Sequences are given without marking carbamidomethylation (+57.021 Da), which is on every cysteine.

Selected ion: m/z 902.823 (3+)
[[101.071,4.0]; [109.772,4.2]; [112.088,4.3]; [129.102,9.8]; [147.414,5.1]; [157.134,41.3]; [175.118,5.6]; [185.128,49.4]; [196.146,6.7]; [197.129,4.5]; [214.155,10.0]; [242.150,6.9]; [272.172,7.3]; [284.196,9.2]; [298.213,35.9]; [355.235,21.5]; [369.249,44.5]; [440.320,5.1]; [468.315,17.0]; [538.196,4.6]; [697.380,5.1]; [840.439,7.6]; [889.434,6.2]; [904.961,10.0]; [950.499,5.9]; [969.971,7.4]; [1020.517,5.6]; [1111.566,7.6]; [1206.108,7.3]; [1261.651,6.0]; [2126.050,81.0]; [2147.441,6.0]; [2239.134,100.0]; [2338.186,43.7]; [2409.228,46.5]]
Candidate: AIIAVLSTEEQSAGLQQPSGIGQRPR
P(correct): 90%
Modified residues: none; Calculated mass: 2705.4460 Da; Explained intensity: 86%; Measured neutral mass: 2705.447 Da; Residues whose order the peaks leave open: A1-I2, S7-E9, Q11-A13, G14-R24
Annotated peaks:
- 2239.134: y(21)
- 2126.050: y(20)
- 185.128: b(2)
- 2409.228: y(23)
- 369.249: b(4)
- 2338.186: y(22)
- 157.134: a(2)
- 298.213: b(3)
- 468.315: b(5)
- 904.961: y(17)(2+)
- 214.155: internal-LQ-28
- 284.196: internal-IAV
- 1111.566: y(21)-17(2+)
- 840.439: y(16)(2+)
- 272.172: y(2)
- 242.150: internal-LQ
- 1261.651: y(24)(2+)
- 950.499: y(9)-17
- 175.118: y(1)
- 697.380: y(13)(2+)
- 440.320: a(5)
- 112.088: immonium R-17
- 101.071: immonium Q

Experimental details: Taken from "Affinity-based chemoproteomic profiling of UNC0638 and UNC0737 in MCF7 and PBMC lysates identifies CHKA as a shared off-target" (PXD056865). This one is from Homo sapiens. Conditions of this sample: strain: MCF7; material: whole cell lysate; extract: affinity pull-down on immobilised UNC0965 (biotinylated UNC0638). The peptides come from proteins digested with trypsin. These spectra were measured on Q Exactive. Multiply charged fragments may be listed at their singly charged m/z, since the data were charge-deconvoluted.